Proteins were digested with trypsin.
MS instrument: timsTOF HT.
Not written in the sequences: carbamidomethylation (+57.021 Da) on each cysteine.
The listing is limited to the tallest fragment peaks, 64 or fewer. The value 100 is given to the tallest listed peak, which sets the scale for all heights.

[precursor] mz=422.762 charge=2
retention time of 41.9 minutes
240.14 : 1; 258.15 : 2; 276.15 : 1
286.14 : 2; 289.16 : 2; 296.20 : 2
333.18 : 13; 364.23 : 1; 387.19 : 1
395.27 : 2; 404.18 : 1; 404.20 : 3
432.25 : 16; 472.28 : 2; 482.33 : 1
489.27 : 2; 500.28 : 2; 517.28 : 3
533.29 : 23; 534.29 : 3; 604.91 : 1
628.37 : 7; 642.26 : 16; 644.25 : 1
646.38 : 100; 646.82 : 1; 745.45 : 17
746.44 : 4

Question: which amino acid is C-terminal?
It is lysine (K).

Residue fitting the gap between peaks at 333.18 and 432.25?
The difference is 99.07, which corresponds to valine (V), residue mass 99.07.

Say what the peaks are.
258.15 -> y2-H2O, 333.18 -> y3, 387.19 -> TVGE internal, 395.27 -> b4-H2O, 432.25 -> y4, 533.29 -> y5, 628.37 -> y6-H2O, 646.38 -> y6, 745.45 -> y7

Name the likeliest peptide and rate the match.
VVLTVGEK (99%)

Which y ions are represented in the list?
y3, y4, y5, y6 and y7.

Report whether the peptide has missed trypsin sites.
No missed sites.

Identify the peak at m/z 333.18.
You are looking at y3 at m/z 333.18, which corresponds to the last 3 residues (GEK), charge 1+.